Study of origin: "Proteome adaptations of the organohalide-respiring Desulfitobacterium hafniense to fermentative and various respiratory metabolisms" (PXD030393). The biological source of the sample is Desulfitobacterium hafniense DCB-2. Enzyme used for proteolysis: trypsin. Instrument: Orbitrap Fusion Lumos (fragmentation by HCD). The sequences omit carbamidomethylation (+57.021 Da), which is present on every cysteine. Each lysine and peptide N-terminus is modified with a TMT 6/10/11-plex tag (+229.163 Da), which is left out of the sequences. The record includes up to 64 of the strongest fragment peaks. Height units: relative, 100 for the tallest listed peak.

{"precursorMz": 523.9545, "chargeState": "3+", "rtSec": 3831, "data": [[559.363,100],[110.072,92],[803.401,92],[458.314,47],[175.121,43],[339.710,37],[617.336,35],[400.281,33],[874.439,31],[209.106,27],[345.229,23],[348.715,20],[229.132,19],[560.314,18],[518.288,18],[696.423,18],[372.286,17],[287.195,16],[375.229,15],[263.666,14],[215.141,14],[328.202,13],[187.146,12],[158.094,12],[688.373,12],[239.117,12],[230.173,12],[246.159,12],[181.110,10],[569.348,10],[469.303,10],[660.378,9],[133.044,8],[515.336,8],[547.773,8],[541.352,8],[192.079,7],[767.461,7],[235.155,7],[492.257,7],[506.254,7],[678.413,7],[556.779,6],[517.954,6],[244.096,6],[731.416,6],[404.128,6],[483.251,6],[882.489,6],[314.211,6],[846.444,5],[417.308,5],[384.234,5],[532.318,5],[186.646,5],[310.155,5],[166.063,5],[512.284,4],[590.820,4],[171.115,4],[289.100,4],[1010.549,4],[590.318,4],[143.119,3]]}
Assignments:
175.12	y1
246.16	y2
345.23	y3
458.31	y4
559.36	y5
696.42	y6
348.72	y6²⁺
767.46	y7
384.23	y7²⁺
882.49	y8
1010.55	y10
287.20	b1
400.28	b2
560.31	b3
617.34	b4
688.37	b5
803.40	b6
874.44	b7
506.25	b8²⁺
556.78	b9²⁺
158.09	y1-NH3
229.13	y2-NH3
328.20	y3-NH3
541.35	y5-H2O
678.41	y6-H2O
339.71	y6-H2O²⁺
375.23	y7-H2O²⁺
547.77	b9-H2O²⁺
372.29	a2
532.32	a3
660.38	a5
846.44	a7
517.95	precursor-H2O³⁺
143.12	internal VA-CO
171.12	internal VA
181.11	internal AH-CO
187.15	internal TI-CO
209.11	internal AH
215.14	internal TI
239.12	internal HT
244.10	internal GAD
289.10	internal CGA
310.16	internal AHT
314.21	internal TIV
404.13	internal CGAD
110.07	imm(H)
133.04	imm(C(cam))
230.17	tag ion
Peptide matches:
#1 GICGADAHTIVAR (confidence 0.99)
Molecular formula: C63[13C]4H113N20[15N]O20S
Monoisotopic mass: 1568.8296 Da
Intensity explained: 88%
Backbone bonds with an ion: 12 of 12
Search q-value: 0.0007
Protein: Carbon monoxide dehydrogenase (Dhaf_3792, B8FRP8)
Measured neutral mass: 1568.842 Da
Order taken from the database: none